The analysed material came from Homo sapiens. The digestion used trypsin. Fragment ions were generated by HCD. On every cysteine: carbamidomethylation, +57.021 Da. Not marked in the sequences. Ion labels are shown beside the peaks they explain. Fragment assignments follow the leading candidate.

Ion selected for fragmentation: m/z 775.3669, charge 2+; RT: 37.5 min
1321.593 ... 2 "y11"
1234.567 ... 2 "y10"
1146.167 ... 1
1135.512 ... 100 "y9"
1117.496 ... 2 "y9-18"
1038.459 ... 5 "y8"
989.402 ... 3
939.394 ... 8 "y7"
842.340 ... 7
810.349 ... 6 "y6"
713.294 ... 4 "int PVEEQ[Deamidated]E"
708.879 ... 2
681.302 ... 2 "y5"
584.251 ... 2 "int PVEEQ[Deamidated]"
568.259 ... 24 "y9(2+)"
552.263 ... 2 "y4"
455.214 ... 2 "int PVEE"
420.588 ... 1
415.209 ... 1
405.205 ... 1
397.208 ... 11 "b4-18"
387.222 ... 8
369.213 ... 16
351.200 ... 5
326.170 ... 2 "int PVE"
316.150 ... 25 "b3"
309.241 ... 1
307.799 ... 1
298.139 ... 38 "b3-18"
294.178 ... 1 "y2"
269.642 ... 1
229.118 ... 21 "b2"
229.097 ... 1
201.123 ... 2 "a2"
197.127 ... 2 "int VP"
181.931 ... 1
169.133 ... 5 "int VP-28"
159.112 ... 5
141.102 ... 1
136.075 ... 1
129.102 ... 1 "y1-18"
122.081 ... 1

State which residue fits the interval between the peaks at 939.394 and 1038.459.
They sit 99.065 apart, and that matches valine (V) (residue mass 99.068).

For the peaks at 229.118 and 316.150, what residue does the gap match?
Taking the difference yields 87.032, in agreement with serine (S), residue mass 87.032.

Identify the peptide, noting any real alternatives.
1) LDSVPVEEQ[Deamidated]EEFK - firm

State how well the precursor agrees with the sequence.
The theoretical value, m/z 775.3670, yields a relative error of -0.2 ppm.

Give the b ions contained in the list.
b2 and b3.

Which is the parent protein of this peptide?
Kinetochore protein Nuf2 (NUF2, Q9BZD4), residues 169 to 181.